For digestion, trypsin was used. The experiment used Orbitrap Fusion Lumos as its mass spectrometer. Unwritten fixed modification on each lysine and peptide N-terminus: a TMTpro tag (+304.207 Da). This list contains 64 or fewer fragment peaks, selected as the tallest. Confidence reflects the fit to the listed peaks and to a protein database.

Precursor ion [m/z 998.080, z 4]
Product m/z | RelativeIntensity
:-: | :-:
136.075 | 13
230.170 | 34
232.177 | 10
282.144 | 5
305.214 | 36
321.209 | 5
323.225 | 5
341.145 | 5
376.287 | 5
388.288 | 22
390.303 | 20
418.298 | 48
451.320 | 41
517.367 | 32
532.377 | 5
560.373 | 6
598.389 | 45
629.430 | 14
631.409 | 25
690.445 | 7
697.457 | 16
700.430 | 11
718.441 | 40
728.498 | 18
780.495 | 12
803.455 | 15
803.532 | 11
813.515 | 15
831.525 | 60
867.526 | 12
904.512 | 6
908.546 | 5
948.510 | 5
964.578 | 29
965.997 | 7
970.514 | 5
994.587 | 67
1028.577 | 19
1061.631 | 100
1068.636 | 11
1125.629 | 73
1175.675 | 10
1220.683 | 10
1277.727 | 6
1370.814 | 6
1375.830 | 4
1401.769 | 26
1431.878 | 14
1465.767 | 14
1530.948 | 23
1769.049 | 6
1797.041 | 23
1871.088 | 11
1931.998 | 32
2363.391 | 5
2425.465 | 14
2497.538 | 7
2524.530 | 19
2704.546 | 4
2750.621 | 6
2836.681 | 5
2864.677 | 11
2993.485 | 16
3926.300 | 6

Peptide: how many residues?
25 residues long.

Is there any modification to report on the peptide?
Yes. What should be reported: oxidation on M22.

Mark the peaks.
ion	m/z
y1	451.32
y2	598.39
y3	697.46
y6	1028.58
y7	1125.63
y10	1465.77
b1	418.30
b2	517.37
b3	631.41
b4	718.44
b5	831.53
b6	994.59
b8	1220.68
b11	1797.04
b14	2425.47
b15	2524.53
b17	2750.62
b18	2864.68
y4-64	780.50
y5-64	867.53
y6-64	964.58
y7-64	1061.63
y8-64	1175.68
y10-64	1401.77
b4-18	700.43
b5-18	813.52
a1	390.30
a4	690.45
a5	803.53
a11	1769.05
a18	2836.68
PPS internal	282.14
PEN internal	341.15
VK internal	532.38
KPV internal	629.43
PVKV internal	728.50
PEGSK internal	803.46
Y immonium	136.08
tag ion	305.21

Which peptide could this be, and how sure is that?
LVNSLYPEGSKPVKVPENPPSM[Oxidation]VFK (high)

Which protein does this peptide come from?
Transgelin (Tagln, P37804), residues 65 to 89.

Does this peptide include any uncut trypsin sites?
1, on the C-terminal side of K14.